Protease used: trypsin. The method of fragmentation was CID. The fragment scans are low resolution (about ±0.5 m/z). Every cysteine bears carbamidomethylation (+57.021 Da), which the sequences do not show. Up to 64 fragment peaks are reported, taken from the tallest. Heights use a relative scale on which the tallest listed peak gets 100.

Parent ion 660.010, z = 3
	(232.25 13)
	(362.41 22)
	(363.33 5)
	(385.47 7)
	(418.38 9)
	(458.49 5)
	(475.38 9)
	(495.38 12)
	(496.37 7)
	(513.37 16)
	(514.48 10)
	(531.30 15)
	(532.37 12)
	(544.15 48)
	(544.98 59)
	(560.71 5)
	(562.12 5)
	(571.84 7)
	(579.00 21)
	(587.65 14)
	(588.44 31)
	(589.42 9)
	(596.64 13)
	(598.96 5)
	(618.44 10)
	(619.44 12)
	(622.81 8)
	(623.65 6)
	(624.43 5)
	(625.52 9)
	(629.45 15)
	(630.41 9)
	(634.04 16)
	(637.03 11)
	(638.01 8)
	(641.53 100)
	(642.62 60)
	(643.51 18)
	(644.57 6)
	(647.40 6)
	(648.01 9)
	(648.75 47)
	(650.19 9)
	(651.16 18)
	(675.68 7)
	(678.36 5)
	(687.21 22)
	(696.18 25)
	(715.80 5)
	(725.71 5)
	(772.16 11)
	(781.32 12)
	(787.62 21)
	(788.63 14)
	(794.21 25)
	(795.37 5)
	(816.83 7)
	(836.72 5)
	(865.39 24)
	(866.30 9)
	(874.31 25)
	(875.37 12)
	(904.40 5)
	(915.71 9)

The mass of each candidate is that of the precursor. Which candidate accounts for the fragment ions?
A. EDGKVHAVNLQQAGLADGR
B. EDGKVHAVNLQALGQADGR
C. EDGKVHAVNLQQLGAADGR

Which one? A, EDGKVHAVNLQQAGLADGR. Matched b and y ion counts: 18 for A, 15 for B and 15 for C.

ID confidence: near certain, 99%
Peak annotations: 232.25 y_2+, 418.38 y_4+, 458.49 y_9++, 513.37 y_5-H2O+, 531.30 y_5+, 544.98 b_16+++, 571.84 y_11++, 579.00 y_17+++, 588.44 y_6+, 589.42 y_6+ iso1, 596.64 b_11++, 696.18 b_13++, 725.71 y_14++, 772.16 b_15-H2O++, 781.32 b_15++, 787.62 y_8+, 816.83 b_16++, 836.72 b_8+, 874.31 b_17++, 915.71 y_9+